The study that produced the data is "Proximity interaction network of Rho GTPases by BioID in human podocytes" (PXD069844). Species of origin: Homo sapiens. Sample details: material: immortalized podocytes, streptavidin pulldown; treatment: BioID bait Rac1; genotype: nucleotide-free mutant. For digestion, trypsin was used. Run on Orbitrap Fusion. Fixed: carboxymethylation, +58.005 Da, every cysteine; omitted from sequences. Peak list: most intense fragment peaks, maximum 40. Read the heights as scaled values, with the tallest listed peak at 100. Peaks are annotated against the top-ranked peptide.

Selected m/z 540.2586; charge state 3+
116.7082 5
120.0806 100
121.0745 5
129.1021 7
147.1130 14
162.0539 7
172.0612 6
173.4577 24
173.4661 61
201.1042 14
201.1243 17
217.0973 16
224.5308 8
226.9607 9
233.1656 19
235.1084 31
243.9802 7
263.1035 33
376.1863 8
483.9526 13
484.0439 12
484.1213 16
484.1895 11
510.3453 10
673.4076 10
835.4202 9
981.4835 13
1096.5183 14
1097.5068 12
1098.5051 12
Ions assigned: 120.0806 (imm(F)), 263.1035 (b2), 235.1084 (a2), 147.1130 (y1), 1096.5183 (y8), 981.4835 (y7), 510.3453 (y4), 673.4076 (y5), 376.1863 (b3), 129.1021 (y1-H2O)
Top hit: FDLFDFCYHLLK
P(correct): 0.99
Mods: only the fixed ones
Chemical formula: C79H107N15O20S
Precursor mass error: +0.1 ppm
From protein: Cytoplasmic FMR1-interacting protein 2 (CYFIP2, Q96F07)
Residues: 1198-1209
Species: Homo sapiens
Stretches of unproven order: F1-D2, F6-C7, H9-L11